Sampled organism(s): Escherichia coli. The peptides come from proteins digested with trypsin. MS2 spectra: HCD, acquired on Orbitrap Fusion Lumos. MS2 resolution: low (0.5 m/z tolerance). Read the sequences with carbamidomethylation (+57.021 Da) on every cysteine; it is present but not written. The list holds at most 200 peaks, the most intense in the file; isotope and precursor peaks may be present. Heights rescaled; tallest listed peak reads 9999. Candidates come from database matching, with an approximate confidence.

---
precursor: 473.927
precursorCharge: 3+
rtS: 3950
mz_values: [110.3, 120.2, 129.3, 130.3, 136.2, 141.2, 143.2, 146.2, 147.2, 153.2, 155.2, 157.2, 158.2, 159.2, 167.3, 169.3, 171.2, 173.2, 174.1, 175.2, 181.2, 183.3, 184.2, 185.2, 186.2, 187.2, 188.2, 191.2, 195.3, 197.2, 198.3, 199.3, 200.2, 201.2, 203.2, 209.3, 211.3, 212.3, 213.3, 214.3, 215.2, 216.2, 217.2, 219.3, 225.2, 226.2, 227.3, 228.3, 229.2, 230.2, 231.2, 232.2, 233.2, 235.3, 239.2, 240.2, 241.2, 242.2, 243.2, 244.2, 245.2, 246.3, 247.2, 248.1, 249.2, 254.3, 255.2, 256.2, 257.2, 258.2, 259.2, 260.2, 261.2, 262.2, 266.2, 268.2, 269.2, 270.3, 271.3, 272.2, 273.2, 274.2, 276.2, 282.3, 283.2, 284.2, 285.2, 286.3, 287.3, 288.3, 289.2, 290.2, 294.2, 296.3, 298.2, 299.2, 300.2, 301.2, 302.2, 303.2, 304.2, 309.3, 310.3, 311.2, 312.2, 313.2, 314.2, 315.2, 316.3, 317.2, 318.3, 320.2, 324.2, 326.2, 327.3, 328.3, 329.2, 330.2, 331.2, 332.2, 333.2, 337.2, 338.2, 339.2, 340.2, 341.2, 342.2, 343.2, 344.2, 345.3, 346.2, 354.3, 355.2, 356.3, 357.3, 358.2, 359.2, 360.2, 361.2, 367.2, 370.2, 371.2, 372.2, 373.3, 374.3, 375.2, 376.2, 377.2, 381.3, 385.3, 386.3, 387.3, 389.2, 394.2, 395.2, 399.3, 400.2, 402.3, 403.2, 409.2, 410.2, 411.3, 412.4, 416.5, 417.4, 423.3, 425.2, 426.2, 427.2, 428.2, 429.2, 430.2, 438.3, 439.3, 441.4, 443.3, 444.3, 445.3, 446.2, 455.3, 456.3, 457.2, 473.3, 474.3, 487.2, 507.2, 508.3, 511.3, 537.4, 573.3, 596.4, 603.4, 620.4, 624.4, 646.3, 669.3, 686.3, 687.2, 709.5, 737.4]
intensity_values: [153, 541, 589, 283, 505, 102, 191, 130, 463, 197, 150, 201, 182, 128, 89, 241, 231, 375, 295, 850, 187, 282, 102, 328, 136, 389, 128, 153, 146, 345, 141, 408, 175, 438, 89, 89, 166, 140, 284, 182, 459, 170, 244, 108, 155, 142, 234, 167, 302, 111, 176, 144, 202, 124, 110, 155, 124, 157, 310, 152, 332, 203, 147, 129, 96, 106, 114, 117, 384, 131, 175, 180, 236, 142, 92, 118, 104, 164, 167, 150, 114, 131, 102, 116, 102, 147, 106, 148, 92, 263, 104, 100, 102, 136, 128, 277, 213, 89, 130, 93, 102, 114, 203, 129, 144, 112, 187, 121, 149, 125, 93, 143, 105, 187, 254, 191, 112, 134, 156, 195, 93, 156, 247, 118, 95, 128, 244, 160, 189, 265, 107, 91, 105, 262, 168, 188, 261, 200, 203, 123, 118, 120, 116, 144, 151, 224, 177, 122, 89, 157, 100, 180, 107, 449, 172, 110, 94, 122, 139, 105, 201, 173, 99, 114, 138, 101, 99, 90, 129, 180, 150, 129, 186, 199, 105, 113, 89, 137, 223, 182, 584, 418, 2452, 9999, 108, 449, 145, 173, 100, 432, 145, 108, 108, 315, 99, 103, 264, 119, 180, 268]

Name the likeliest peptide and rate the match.
ELLIDESLIGW[+3.9949]K (prob. 0.90)

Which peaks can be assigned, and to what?
y1 147.2, y2 337.2, y3 394.2, y4 507.2, y5 620.4, b2 243.2, b3 356.3, a2 215.2, y4 iso1 508.3

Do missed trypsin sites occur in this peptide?
No missed sites.

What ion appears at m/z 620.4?
m/z 620.4 is labelled y5, which refers to the last 5 residues (LIGWK), charge 1+.

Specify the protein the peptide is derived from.
Carbamoyl phosphate synthase large chain (carB, P63737), residues 203 to 214.

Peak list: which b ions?
b2 and b3.